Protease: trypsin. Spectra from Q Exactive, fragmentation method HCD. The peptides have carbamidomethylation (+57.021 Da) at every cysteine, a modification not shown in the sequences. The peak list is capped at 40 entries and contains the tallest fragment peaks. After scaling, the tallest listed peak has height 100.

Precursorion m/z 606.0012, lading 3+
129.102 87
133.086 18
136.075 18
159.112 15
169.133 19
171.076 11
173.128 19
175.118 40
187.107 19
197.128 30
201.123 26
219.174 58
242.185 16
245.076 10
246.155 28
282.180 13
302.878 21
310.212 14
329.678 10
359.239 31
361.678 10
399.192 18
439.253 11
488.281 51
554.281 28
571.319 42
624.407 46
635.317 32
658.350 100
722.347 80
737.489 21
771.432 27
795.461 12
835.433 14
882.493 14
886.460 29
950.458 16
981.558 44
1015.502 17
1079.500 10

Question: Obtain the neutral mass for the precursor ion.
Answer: In daltons, 1814.982, from (m/z − 1.00728) × 3.

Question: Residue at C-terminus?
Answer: Residue: arginine (R).

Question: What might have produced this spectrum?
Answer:
* VSLKPVIEDLSM(ox)ELAR - 99%

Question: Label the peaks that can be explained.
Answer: y1 +R at 175.118, y2 +A at 246.155, y3 +L at 359.239, y4 +E at 488.281, y5 +M(ox) at 635.317, y6 +S at 722.347, y6++ at 361.678, y7 +L at 835.433, y8 +D at 950.458, y9 +E at 1079.500, b2 +VS at 187.107, b6 at 624.407, b7 +I at 737.489, b9 +ED at 981.558, y5-CH4SO at 571.319, y6-CH4SO at 658.350, y6-CH4SO++ at 329.678, y7-CH4SO at 771.432, y8-CH4SO at 886.460, y9-CH4SO at 1015.502, b3-H2O at 282.180, a2 at 159.112, int. PV-CO at 169.133, int. SL-CO at 173.128, int. PV at 197.128, int. SL at 201.123, int. LK at 242.185, int. ED at 245.076, int. PVI at 310.212, int. PVIE at 439.253, int. PVIED at 554.281

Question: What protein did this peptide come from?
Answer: Nebulette (Nebl, Q0II04), residues 28 to 43.

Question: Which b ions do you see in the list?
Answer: b2, b6, b7 and b9.

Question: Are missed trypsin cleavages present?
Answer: None.

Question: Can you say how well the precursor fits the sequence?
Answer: The mass error is +0.3 ppm, as the calculated m/z is 606.0010.